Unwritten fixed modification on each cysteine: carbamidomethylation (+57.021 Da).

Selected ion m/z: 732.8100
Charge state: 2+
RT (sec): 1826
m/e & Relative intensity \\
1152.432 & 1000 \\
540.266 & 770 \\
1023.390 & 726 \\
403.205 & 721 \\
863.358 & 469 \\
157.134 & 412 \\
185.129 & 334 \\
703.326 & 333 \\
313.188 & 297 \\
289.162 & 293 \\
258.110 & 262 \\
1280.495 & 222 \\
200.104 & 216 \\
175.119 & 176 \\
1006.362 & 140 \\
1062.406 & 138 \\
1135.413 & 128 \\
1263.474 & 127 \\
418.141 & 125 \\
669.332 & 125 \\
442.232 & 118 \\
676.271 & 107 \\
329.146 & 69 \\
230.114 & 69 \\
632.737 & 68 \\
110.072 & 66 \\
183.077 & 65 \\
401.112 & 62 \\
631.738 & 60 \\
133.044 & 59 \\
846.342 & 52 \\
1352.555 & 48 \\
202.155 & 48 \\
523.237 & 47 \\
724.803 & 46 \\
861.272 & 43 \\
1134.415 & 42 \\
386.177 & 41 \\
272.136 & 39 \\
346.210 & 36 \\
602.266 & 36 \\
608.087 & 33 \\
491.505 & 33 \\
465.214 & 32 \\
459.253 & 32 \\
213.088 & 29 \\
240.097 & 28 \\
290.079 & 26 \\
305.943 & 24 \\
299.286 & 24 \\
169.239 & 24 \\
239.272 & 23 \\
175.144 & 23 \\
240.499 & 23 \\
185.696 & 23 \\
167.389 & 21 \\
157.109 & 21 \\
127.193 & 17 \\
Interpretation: LAQECCYHNNR - confident, 99%
Molecular formula: C58H89N21O20S2
Mass error: +1.4 ppm
Matched intensity: 90%
Bond coverage: 10 of 10
Protein match: Integrator complex subunit 7 (INTS7, Q9NVH2)
Location: 347-357
Measured neutral mass: 1463.605 Da
Order not shown by the fragments: none
Marked peaks:
mz,ion
110.072,imm. H
133.044,imm. C(cam)
157.109,y1-H2O
157.134,a2
175.119,y1
185.129,b2
200.104,AQ internal
230.114,QE-CO internal
240.097,QE-H2O internal
258.110,QE internal
272.136,y2-NH3
289.162,y2
290.079,EC internal
313.188,b3
329.146,AQE internal
386.177,y3-NH3
403.205,y3
418.141,QEC internal
442.232,b4
523.237,y4-NH3
540.266,y4
602.266,b5
631.738,y9-H2O++
676.271,y10++
703.326,y5
846.342,y6-NH3
863.358,y6
1006.362,y7-NH3
1023.390,y7
1062.406,b8
1134.415,y8-H2O
1135.413,y8-NH3
1152.432,y8
1263.474,y9-NH3
1280.495,y9

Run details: Organism: Homo sapiens. Conditions of this sample: strain: HEK293T; material: cells; method: Q Exactive, data-dependent MS/MS. The digestion used trypsin. MS2 fragmentation method: HCD.